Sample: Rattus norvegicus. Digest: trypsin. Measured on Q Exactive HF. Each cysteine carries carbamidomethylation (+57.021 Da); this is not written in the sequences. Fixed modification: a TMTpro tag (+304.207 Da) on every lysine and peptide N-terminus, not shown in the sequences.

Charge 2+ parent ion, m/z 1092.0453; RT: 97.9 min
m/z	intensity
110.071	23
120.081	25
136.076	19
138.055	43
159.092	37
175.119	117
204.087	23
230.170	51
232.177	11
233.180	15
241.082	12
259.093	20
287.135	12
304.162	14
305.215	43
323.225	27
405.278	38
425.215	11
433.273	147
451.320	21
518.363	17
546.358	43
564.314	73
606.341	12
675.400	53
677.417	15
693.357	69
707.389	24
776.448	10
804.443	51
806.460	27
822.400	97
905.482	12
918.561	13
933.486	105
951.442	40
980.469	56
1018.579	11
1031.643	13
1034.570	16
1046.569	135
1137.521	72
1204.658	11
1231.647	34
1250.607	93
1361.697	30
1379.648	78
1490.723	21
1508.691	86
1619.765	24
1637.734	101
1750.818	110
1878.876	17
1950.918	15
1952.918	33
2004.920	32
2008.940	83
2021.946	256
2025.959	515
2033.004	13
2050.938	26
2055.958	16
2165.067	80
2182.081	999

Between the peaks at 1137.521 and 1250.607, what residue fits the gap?
With a residue mass of 113.084, leucine or isoleucine (L/I) matches the gap of 113.086.

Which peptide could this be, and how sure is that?
* QIEEELWEEEFIER - 99%

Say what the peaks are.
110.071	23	?
120.081	25	imm F
136.076	19	?
138.055	43	?
159.092	37	imm W
175.119	117	y1
204.087	23	?
230.170	51	?
232.177	11	?
233.180	15	?
241.082	12	internal EE-H2O
259.093	20	internal EE
287.135	12	y2-NH3
304.162	14	y2
305.215	43	cleaved tag
323.225	27	?
405.278	38	a1
425.215	11	?
433.273	147	b1
451.320	21	?
518.363	17	a2
546.358	43	b2
564.314	73	y4
606.341	12	?
675.400	53	b3
677.417	15	?
693.357	69	y5
707.389	24	?
776.448	10	a4
804.443	51	b4
806.460	27	?
822.400	97	y6
905.482	12	?
918.561	13	?
933.486	105	b5
951.442	40	y7
980.469	56	?
1018.579	11	a6
1031.643	13	?
1034.570	16	?
1046.569	135	b6
1137.521	72	y8
1204.658	11	?
1231.647	34	?
1250.607	93	y9
1361.697	30	b8
1379.648	78	y10
1490.723	21	b9
1508.691	86	y11
1619.765	24	b10
1637.734	101	y12
1750.818	110	y13
1878.876	17	?
1950.918	15	?
1952.918	33	?
2004.920	32	?
2008.940	83	?
2021.946	256	?
2025.959	515	?
2033.004	13	?
2050.938	26	?
2055.958	16	?
2165.067	80	?
2182.081	999	?

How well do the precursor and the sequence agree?
Calc. m/z 1092.0450, error +0.3 ppm.

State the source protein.
Polyadenylate-binding protein-interacting protein 2 (Paip2, Q6AXZ0), residues 46 to 59 (shared; other genes: 1).